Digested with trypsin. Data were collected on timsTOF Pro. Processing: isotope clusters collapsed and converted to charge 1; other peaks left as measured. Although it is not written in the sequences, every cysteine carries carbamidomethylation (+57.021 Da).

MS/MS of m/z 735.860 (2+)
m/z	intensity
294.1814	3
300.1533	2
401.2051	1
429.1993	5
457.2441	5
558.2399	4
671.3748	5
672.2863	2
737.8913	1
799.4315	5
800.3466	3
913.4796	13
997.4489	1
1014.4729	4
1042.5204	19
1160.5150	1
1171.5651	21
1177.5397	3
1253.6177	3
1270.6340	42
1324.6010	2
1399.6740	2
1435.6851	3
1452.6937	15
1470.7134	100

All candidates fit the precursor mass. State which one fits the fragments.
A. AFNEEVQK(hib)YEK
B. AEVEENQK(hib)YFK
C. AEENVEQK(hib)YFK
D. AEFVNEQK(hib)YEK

Candidate B. The b and y ion matches total 2 for A, 17 for B, 11 for C and 3 for D.

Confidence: highly likely
Peak assignments: 294.18: y2+ | 300.15: b3+ | 401.21: a4+ | 429.20: b4+ | 457.24: y3+ | 558.24: b5+ | 671.37: y4+ | 672.29: b6+ | 799.43: y5+ | 800.35: b7+ | 913.48: y6+ | 997.45: b8-NH3+ | 1014.47: b8+ | 1042.52: y7+ | 1160.52: b9-NH3+ | 1171.57: y8+ | 1177.54: b9+ | 1253.62: y9-NH3+ | 1270.63: y9+ | 1324.60: b10+ | 1399.67: y10+ | 1470.71: precursor+